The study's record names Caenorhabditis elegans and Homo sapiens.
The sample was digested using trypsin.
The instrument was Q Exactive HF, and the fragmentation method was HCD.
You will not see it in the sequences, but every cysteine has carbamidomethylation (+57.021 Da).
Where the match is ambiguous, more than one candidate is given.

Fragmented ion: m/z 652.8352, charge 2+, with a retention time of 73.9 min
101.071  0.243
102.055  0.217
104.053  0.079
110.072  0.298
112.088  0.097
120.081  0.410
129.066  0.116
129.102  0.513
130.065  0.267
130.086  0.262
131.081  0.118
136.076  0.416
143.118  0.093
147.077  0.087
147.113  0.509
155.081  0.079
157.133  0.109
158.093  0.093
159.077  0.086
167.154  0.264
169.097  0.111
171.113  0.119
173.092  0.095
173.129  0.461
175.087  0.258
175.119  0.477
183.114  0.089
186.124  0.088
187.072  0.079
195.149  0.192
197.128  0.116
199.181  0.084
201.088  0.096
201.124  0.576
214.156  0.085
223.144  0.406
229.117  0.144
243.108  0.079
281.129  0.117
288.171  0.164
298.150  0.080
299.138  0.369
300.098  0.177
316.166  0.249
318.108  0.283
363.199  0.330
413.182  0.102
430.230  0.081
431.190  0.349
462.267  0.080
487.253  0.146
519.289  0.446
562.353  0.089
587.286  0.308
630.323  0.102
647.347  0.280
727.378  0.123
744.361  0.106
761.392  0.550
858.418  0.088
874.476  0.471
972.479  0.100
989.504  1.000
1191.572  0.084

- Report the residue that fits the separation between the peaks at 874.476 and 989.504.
  That is a gap of 115.028, so it matches aspartate (D) (residue mass 115.027).

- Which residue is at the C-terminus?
  Arginine (R)

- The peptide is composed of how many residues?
  Length: 11 residues.

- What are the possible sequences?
  LW(+15.99)DLNQGVSTR
Posterior probability: 90%

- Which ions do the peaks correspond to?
  101.071: immonium Q; 112.088: immonium R-NH3; 158.093: y1-NH3; 175.119: y1; 288.171: a2; 316.166: b2; 363.199: y3; 413.182: b3-H2O; 431.190: b3; 462.267: y4; 519.289: y5; 587.286: y10-H2O++; 630.323: y6-NH3; 647.347: y6; 744.361: y7-NH3; 761.392: y7; 874.476: y8; 972.479: y9-NH3; 989.504: y9; 1191.572: y10

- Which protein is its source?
  Small ribosomal subunit protein RACK1 (rack-1, Q21215, Caenorhabditis elegans), residues 95 to 105.